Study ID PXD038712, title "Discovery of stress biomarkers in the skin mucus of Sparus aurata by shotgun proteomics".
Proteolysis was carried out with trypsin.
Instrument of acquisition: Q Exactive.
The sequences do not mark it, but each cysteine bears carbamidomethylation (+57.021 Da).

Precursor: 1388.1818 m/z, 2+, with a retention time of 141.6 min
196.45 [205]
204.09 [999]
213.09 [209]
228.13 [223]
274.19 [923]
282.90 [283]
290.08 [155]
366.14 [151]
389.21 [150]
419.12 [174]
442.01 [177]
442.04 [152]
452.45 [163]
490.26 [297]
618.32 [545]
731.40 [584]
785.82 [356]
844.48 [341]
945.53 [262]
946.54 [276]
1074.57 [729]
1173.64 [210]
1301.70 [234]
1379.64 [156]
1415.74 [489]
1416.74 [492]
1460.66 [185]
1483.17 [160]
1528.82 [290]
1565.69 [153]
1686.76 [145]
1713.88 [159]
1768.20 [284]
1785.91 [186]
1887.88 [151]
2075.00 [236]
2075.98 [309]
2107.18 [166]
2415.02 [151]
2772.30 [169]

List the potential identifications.
VQTESGVCEEQLNQVETLLQTDVR
Confidence: confident

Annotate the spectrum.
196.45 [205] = none
204.09 [999] = none
213.09 [209] = none
228.13 [223] = b2
274.19 [923] = y2
282.90 [283] = none
290.08 [155] = int. CE
366.14 [151] = none
389.21 [150] = y3
419.12 [174] = int. CEE
442.01 [177] = none
442.04 [152] = none
452.45 [163] = none
490.26 [297] = y4
618.32 [545] = y5
731.40 [584] = y6
785.82 [356] = none
844.48 [341] = y7
945.53 [262] = y8
946.54 [276] = y8 isotope
1074.57 [729] = y9
1173.64 [210] = y10
1301.70 [234] = y11
1379.64 [156] = precursor-NH3^2+
1415.74 [489] = y12
1416.74 [492] = y12 isotope
1460.66 [185] = none
1483.17 [160] = none
1528.82 [290] = y13
1565.69 [153] = none
1686.76 [145] = none
1713.88 [159] = none
1768.20 [284] = none
1785.91 [186] = y15
1887.88 [151] = none
2075.00 [236] = y17
2075.98 [309] = none
2107.18 [166] = none
2415.02 [151] = none
2772.30 [169] = none

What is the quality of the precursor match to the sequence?
Error +3.5 ppm vs. calculated m/z 1388.1769.